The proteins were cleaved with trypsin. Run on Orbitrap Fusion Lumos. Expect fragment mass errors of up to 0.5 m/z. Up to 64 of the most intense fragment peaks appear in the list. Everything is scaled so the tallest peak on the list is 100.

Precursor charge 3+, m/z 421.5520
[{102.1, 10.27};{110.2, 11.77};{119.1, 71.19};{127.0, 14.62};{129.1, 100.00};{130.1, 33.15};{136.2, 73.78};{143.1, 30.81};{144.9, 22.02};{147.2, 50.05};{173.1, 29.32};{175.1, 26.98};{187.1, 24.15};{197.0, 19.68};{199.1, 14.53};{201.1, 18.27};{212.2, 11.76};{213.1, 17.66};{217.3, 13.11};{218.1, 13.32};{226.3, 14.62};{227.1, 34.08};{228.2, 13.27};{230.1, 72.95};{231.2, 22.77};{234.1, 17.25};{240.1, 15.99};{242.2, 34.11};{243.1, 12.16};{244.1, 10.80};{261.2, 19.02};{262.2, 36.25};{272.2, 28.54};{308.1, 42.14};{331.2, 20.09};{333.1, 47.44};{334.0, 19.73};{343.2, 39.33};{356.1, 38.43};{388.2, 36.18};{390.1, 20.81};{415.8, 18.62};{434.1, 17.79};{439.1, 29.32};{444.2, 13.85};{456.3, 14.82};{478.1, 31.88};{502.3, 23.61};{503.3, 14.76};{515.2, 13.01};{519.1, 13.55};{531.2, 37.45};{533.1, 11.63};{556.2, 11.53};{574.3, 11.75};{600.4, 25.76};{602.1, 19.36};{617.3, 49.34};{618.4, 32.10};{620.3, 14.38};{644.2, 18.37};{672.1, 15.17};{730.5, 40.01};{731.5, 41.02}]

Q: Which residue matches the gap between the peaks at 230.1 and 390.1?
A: The observed gap, 160.0, agrees with the residue mass of cysteine (C) with carbamidomethylation, 160.0.

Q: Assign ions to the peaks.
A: 147.2 [y1 +K], 230.1 [b2 +KT], 390.1 [b3 +C(cam)], 331.2 [b6^2+ +GDV], 388.2 [b7^2+ +L], 502.3 [b9^2+ +DN], 129.1 [y1-H2O], 242.2 [y2-H2O], 212.2 [b2-H2O], 213.1 [b2-NH3], 415.8 [precursor-H2O^3+]

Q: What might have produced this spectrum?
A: KTC(cam)GDVLDNLK (confidence 0.85); or RSSSRSSPSSPK (confidence 0.05)
The fragments do not clearly separate these candidates.

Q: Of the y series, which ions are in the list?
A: y1.

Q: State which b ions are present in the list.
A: b2, b3, b6, b7 and b9.

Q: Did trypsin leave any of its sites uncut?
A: 1 left uncut: after K1.